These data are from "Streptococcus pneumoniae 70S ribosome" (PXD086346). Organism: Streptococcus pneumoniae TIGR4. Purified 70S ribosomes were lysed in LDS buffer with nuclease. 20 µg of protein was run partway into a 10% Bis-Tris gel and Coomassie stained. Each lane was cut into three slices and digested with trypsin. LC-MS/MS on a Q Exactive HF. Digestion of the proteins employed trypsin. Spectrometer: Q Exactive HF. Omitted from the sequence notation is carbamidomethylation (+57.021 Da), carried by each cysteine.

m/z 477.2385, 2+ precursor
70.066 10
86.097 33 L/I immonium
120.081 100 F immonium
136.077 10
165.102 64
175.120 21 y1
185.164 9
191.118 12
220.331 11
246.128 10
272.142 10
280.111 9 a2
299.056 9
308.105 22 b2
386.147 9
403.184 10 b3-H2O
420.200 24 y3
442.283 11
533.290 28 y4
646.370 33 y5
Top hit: FCLLMNR
Assignment confidence: near certain
Mods: only the fixed ones
Elemental formula: C41H68N12O10S2
Monoisotopic mass: 952.4623 Da
Mass error: +0.2 ppm
Explained intensity: 63%
Cleavages seen: 4 of 6
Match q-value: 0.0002
Organism: Streptococcus pneumoniae